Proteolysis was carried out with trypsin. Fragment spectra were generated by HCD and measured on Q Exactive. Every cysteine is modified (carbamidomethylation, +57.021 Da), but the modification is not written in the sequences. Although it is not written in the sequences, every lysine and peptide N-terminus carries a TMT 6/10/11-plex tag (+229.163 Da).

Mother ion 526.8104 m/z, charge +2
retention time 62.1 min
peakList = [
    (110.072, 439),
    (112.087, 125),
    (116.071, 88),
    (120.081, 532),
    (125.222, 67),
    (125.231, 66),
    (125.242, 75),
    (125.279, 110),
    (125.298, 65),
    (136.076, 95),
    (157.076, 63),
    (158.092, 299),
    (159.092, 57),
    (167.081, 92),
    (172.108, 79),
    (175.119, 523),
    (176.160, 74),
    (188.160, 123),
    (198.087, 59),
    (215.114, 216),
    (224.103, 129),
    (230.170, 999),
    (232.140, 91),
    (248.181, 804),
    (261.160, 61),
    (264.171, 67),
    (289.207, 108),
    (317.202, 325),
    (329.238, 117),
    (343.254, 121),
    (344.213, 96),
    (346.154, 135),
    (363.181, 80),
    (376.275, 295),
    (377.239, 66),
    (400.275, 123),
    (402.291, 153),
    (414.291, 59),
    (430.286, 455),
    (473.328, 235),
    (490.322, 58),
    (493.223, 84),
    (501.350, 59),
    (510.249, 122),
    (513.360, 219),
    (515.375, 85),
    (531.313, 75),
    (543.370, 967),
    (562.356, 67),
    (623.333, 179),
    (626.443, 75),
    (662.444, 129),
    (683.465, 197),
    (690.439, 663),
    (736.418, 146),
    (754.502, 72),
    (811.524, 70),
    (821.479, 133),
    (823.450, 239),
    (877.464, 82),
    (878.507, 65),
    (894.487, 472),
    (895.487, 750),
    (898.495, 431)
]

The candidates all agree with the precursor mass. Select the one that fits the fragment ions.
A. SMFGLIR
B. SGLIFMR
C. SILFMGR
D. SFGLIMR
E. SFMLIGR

Pick C, SILFMGR.

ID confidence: very high
Peak identities: y1 (175.119) | y2 (232.140) | y3 (363.181) | y4 (510.249) | y5 (623.333) | y6 (736.418) | b1 (317.202) | b2 (430.286) | b3 (543.370) | b4 (690.439) | b5 (821.479) | b6 (878.507) | y1-NH3 (158.092) | y2-NH3 (215.114) | y3-NH3 (346.154) | y4-NH3 (493.223) | a1 (289.207) | a2 (402.291) | a3 (515.375) | a4 (662.444) | internal LF (261.160) | immonium R-NH3 (112.087) | immonium F (120.081) | intact tag (230.170)